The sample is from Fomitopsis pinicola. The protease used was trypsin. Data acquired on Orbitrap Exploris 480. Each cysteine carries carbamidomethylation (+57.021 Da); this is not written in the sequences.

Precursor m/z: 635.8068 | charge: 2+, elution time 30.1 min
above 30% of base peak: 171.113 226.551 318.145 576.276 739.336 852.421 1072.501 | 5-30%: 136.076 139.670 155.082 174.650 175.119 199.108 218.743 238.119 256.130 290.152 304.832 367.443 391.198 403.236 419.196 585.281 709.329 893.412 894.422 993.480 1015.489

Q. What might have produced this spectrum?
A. TPGYIYGNTER, probability 0.99

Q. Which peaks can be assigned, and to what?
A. 739.336 -> y6 | 852.421 -> y7 | 1072.501 -> y9 | 576.276 -> y5 | 171.113 -> a2 | 318.145 -> internal PGY | 391.198 -> a4 | 155.082 -> internal PG | 1015.489 -> y8 | 256.130 -> b3 | 136.076 -> immonium Y | 175.119 -> y1 | 199.108 -> b2 | 585.281 -> y10^2+ | 419.196 -> b4 | 238.119 -> b3-H2O

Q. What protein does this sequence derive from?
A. Beta-mannosidase A (FOMPIDRAFT_63334, S8F5T1, Fomitopsis schrenkii), residues 542 to 552.

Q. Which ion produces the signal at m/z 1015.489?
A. For m/z 1015.489, the assignment is y8: the last 8 residues (YIYGNTER), charge 1+.

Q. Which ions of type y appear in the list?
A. y1, y5, y6, y7, y8, y9 and y10.

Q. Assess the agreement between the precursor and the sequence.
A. +0.1 ppm, based on a calculated m/z of 635.8068.